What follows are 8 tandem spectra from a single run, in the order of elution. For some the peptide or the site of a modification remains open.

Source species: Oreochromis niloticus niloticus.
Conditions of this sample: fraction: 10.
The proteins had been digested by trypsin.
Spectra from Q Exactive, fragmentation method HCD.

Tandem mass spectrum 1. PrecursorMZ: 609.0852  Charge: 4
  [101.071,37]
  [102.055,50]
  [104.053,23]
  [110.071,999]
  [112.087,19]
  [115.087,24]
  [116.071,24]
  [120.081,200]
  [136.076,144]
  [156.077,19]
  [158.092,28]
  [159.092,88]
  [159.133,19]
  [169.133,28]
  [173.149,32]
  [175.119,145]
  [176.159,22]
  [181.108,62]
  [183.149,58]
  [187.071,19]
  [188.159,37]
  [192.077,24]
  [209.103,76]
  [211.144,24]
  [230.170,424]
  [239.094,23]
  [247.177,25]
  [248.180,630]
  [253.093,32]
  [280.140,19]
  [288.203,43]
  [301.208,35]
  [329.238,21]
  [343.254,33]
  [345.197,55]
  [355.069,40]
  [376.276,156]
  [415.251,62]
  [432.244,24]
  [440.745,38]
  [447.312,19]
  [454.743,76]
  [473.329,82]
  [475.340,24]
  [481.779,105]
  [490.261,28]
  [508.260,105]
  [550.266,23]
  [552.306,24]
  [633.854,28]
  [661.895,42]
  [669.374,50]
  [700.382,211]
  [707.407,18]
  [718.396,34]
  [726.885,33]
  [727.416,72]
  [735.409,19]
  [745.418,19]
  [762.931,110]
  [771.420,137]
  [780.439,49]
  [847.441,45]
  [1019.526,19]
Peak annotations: 175.119 y1 | 780.439 y6 | 661.895 y9^2+ | 727.416 y10^2+ | 762.931 y11^2+ | 301.208 b1 | 415.251 b2 | 700.382 b5 | 771.420 b6 | 454.743 b7^2+ | 490.261 b8^2+ | 158.092 y1-NH3 | 181.108 int. AH-CO | 183.149 int. PI-CO | 187.071 int. DA | 209.103 int. AH | 211.144 int. PI | 280.140 int. AHA | 101.071 immonium Q | 104.053 immonium M | 110.071 immonium H | 112.087 immonium R-NH3 | 120.081 immonium F | 230.170 intact tag
Putative peptide: (+229.16)-ANIGDAHAMGQK(+229.16)PITFFR picked at isotope +1 99%

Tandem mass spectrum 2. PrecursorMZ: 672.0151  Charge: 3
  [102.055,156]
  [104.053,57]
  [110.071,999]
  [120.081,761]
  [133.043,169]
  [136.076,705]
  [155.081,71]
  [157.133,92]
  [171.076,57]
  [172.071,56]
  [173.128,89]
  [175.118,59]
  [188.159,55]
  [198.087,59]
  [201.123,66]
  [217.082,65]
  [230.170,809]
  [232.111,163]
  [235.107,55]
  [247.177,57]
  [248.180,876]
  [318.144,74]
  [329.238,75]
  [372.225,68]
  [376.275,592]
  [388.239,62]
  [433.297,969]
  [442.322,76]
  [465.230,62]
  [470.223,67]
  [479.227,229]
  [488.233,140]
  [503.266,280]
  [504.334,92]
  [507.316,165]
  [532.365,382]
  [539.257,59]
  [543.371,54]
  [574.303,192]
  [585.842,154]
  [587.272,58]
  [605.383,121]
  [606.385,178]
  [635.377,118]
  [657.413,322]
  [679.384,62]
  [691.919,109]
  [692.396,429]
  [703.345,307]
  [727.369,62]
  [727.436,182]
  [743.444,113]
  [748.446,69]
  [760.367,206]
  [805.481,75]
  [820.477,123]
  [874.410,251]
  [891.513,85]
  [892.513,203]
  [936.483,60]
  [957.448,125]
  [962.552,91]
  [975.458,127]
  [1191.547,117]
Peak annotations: 376.275 y1 | 433.297 y2 | 532.365 y3 | 692.396 y4 | 805.481 y5 | 892.513 y6 | 388.239 b2 | 503.266 b3 | 574.303 b4 | 703.345 b5 | 760.367 b6 | 874.410 b7 | 975.458 b8 | 957.448 b8-H2O | 1191.547 b10-H2O | 102.055 immonium E | 120.081 immonium F | 133.043 immonium C(cam) | 230.170 intact tag
Putative peptide: (+229.16)-SADAEGNTFSIC(+57.02)VGK(+229.16) 99%

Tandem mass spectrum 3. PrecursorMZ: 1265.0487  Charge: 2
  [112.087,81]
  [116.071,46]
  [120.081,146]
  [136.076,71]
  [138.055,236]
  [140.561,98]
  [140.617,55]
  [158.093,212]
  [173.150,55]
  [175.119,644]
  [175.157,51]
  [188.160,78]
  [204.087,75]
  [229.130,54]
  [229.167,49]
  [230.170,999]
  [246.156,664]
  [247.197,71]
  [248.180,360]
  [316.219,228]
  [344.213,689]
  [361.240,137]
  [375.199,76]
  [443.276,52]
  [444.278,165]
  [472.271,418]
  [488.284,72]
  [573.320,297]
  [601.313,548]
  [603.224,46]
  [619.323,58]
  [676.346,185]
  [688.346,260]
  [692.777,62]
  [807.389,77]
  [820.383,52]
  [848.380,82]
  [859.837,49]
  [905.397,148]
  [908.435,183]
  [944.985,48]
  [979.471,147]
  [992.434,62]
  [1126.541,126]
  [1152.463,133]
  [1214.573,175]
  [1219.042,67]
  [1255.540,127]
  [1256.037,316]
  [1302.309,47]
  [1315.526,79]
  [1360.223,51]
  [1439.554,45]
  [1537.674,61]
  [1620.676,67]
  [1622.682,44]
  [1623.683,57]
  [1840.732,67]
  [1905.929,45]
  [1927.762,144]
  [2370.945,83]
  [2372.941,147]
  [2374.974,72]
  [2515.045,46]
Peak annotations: 175.119 y1 | 246.156 y2 | 375.199 y3 | 488.284 y4 | 619.323 y5 | 676.346 y6 | 807.389 y7 | 908.435 y8 | 979.471 y9 | 1126.541 y10 | 1623.683 y14 | 1840.732 y16 | 1927.762 y17 | 344.213 b1 | 472.271 b2 | 601.313 b3 | 688.346 b4 | 848.380 b5 | 905.397 b6 | 992.434 b7 | 1152.463 b8 | 1315.526 b9 | 1620.676 b12 | 158.093 y1-NH3 | 229.130 y2-NH3 | 316.219 a1 | 444.278 a2 | 573.320 a3 | 820.383 a5 | 1255.540 precursor-H2O^2+ | 1256.037 precursor-NH3^2+ | 112.087 immonium R-NH3 | 120.081 immonium F | 136.076 immonium Y | 230.170 intact tag
Putative peptide: (+229.16)-NQESC(+57.02)GSC(+57.02)YSFATMGMLEAR picked at isotope +1 99%

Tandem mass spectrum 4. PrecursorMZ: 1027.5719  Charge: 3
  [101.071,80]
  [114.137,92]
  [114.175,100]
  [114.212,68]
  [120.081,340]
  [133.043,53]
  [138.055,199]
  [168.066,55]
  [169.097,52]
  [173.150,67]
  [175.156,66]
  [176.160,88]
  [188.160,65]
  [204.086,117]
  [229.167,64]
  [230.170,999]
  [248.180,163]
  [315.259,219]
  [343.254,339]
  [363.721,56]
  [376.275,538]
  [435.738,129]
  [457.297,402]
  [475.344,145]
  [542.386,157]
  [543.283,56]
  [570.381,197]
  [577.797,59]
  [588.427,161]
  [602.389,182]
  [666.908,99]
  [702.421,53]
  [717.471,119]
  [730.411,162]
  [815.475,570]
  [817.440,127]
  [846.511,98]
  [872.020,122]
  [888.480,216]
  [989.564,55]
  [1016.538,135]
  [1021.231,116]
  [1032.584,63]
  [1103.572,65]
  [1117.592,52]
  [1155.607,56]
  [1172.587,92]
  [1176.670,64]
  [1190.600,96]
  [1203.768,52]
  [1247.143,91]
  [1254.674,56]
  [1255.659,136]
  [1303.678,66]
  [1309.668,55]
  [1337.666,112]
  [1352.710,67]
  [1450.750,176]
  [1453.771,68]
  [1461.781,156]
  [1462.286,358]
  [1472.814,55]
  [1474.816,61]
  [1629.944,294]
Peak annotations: 376.275 y1 | 475.344 y2 | 588.427 y3 | 717.471 y4 | 846.511 y5 | 1203.768 y6 | 602.389 y6^2+ | 666.908 y7^2+ | 1629.944 y10 | 815.475 y10^2+ | 872.020 y11^2+ | 1032.584 y14^2+ | 1255.659 y18^2+ | 343.254 b1 | 457.297 b2 | 570.381 b3 | 730.411 b4 | 817.440 b5 | 888.480 b6 | 1016.538 b7 | 1103.572 b8 | 1190.600 b9 | 1337.666 b10 | 1450.750 b11 | 1117.592 b16^2+ | 1352.710 b20^2+ | 1247.143 y18-NH3^2+ | 1303.678 y19-NH3^2+ | 1172.587 b9-H2O | 315.259 a1 | 542.386 a3 | 702.421 a4 | 1309.668 a10 | 1021.231 precursor-H2O^3+ | 169.097 int. PA | 101.071 immonium Q | 120.081 immonium F | 133.043 immonium C(cam) | 230.170 intact tag
Putative peptide: (+229.16)-LNIC(+57.02)SAQSSFLPAEEK(+229.16)EELVK(+229.16) picked at isotope +1 99%

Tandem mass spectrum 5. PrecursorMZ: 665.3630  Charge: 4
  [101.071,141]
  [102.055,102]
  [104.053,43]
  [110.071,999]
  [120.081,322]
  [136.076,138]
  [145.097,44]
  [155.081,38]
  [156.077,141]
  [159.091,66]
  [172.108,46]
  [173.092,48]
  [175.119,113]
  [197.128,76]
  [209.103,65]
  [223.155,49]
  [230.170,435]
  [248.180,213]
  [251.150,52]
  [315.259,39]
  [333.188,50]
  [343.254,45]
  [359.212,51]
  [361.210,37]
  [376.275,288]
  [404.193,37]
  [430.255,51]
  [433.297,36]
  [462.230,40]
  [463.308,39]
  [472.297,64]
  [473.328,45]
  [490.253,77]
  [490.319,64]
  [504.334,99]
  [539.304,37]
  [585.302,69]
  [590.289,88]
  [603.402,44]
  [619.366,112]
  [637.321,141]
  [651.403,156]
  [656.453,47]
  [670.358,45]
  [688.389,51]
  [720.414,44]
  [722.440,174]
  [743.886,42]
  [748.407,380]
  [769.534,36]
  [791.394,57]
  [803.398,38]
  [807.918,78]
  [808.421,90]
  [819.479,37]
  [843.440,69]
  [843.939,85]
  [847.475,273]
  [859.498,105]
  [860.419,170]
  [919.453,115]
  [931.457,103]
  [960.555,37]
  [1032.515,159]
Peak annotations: 376.275 y1 | 504.334 y2 | 651.403 y3 | 722.440 y4 | 859.498 y5 | 430.255 y5^2+ | 688.389 y10^2+ | 361.210 b1 | 490.253 b2 | 637.321 b3 | 791.394 b5 | 919.453 b6 | 585.302 b8^2+ | 670.358 b10^2+ | 743.886 b11^2+ | 807.918 b12^2+ | 843.440 b13^2+ | 155.081 int. PG | 209.103 int. HA | 223.155 int. LH-CO | 251.150 int. LH | 404.193 int. GFQA | 101.071 immonium Q | 102.055 immonium E | 104.053 immonium M | 110.071 immonium H | 120.081 immonium F | 230.170 intact tag | 808.421 b12^2+ 13C | 843.939 b13^2+ 13C
Putative peptide: (+229.16)-MEFPGQLHLGFQAIHAFQK(+229.16) picked at isotope +1 98%

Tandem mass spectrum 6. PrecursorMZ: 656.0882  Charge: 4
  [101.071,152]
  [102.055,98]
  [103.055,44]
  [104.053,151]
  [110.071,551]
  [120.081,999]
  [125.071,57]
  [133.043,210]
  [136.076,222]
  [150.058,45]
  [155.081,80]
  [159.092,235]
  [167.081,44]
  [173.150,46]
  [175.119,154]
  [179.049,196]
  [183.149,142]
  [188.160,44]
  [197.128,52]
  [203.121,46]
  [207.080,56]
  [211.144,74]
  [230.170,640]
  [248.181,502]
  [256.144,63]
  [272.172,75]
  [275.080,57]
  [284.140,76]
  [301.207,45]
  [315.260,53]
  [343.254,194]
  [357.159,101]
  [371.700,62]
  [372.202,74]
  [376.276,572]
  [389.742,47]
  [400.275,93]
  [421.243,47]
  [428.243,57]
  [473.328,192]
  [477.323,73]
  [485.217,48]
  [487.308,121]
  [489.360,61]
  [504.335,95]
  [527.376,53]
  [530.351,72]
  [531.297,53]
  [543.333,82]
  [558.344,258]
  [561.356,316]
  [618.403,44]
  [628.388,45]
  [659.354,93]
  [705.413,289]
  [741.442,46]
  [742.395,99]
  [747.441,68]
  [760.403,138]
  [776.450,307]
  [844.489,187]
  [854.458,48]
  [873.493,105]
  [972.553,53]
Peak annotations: 376.276 y1 | 504.335 y2 | 561.356 y3 | 747.441 y4 | 844.489 y5 | 301.207 b1 | 400.275 b2 | 487.308 b3 | 558.344 b4 | 705.413 b5 | 776.450 b6 | 530.351 a4 | 183.149 int. PI-CO | 211.144 int. PI | 256.144 int. PW-CO | 275.080 int. C(+57.02)N | 284.140 int. PW | 357.159 int. PMQ | 485.217 int. PIC(+57.02)N | 101.071 immonium Q | 104.053 immonium M | 120.081 immonium F | 133.043 immonium C(cam) | 159.092 immonium W | 230.170 intact tag
Putative peptide: (+229.16)-AVSAFAPIC(+57.02)NPMQC(+57.02)PWGQK(+229.16) picked at isotope +1 95%

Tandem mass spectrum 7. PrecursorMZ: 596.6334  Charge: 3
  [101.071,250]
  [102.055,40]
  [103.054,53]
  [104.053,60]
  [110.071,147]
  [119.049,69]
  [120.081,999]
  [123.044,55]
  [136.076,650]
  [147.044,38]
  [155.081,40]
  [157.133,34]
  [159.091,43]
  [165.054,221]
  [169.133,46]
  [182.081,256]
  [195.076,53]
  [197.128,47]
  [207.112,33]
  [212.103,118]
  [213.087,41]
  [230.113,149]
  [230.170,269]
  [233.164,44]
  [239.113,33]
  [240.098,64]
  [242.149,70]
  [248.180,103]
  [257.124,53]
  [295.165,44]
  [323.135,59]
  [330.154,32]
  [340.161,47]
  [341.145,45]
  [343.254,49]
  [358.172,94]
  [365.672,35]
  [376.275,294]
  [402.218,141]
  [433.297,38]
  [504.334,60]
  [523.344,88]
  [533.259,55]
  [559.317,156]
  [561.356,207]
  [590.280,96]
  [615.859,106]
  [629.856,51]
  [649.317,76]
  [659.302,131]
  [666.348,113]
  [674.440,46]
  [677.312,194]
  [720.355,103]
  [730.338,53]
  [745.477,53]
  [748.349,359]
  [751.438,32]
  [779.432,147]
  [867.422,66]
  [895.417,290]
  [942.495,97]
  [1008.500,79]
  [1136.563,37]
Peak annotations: 182.081 y1 | 295.165 y2 | 402.218 b2 | 533.259 b3 | 590.280 b4 | 677.312 b5 | 748.349 b6 | 895.417 b7 | 1008.500 b8 | 1136.563 b9 | 659.302 b5-H2O | 730.338 b6-H2O | 649.317 a5 | 720.355 a6 | 867.422 a7 | 212.103 int. QT-H2O | 230.113 int. QT | 242.149 int. IQ | 257.124 int. QQ | 340.161 int. QTQ-H2O | 358.172 int. QTQ | 101.071 immonium Q | 104.053 immonium M | 120.081 immonium F | 136.076 immonium Y | 230.170 intact tag
Putative peptide: (+229.16)-GDMGSAFIQTQQLY 99%

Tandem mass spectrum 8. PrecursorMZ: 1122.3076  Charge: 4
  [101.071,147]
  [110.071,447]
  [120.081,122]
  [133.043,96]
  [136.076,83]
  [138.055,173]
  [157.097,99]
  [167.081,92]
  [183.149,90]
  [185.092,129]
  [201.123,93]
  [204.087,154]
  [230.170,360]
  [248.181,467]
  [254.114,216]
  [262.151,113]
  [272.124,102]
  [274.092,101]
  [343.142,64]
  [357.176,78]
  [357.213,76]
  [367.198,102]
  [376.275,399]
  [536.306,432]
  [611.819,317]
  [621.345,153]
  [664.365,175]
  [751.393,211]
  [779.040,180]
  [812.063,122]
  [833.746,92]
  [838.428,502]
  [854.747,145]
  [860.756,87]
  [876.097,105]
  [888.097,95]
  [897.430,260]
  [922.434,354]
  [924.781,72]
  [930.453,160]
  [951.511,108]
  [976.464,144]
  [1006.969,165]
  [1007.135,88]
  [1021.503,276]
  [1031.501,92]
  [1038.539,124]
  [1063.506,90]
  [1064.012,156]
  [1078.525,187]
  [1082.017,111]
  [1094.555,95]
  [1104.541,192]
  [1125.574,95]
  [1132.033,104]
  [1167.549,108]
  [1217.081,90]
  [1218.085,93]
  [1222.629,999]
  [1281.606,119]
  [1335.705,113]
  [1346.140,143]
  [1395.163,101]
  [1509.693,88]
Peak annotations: 376.275 y1 | 536.306 y2 | 664.365 y3 | 751.393 y4 | 838.428 y5 | 951.511 y6 | 1038.539 y7 | 1125.574 y8 | 1222.629 y9 | 611.819 y9^2+ | 1335.705 y10 | 1064.012 b16^2+ | 779.040 b18^3+ | 812.063 b19^3+ | 1346.140 b21^2+ | 367.198 y4-H2O^2+ | 1021.503 y7-NH3 | 157.097 int. PS-CO | 167.081 int. PS-H2O | 185.092 int. PS | 201.123 int. SI | 254.114 int. PSS-H2O | 272.124 int. PSS | 357.176 int. VEQ | 101.071 immonium Q | 110.071 immonium H | 133.043 immonium C(cam) | 230.170 intact tag
Putative peptide: (+229.16)-QLESMLEQHSTEEEIIHAVEQVC(+57.02)SILPSSLSSQC(+57.02)K(+229.16) picked at isotope +1 50%; (+229.16)-QLESMLEQHSTEEEIIHAVEQ(+0.98)VC(+57.02)SILPSSLSSQC(+57.02)K(+229.16) 15%; (+229.16)-QLESMLEQ(+0.98)HSTEEEIIHAVEQVC(+57.02)SILPSSLSSQC(+57.02)K(+229.16) 15%; (+229.16)-Q(+0.98)LESMLEQHSTEEEIIHAVEQVC(+57.02)SILPSSLSSQC(+57.02)K(+229.16) 5%
Either deamidation, or the instrument picked a heavier isotope.